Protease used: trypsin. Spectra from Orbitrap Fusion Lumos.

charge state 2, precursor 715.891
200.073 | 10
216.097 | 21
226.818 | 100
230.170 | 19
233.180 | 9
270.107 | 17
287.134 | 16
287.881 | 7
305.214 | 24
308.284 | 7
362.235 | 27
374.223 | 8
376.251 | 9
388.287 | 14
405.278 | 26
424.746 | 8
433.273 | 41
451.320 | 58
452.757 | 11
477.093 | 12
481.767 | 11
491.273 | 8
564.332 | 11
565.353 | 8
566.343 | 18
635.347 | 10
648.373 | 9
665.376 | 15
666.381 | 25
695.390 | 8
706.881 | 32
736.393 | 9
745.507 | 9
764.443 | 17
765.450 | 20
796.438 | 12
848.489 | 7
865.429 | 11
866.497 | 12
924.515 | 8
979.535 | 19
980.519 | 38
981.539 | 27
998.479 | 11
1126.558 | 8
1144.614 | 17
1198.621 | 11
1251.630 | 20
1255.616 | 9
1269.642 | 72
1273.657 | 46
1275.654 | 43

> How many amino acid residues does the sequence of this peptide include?
Residues: 7.

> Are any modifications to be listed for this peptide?
Yes, namely a TMTpro tag on the N-terminus, oxidation on W3 and a TMTpro tag on K7.

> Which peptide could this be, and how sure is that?
#1 [TMTpro]-GAW[Oxidation]TEDK[TMTpro] (90%)

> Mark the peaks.
451.320 (y1), 566.343 (y2), 695.390 (y3), 796.438 (y4), 362.235 (b1), 433.273 (b2), 635.347 (b3), 736.393 (b4), 865.429 (b5), 405.278 (a2), 706.881 (precursor-H2O^2+), 305.214 (tag ion)

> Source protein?
Porin (Bd0459, Q6MQK7), residues 195 to 201.

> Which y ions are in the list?
y1, y2, y3 and y4.

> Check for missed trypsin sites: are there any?
Count: 0.

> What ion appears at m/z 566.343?
m/z 566.343 is assigned as y2, that is, the last 2 residues (DK), charge 1+.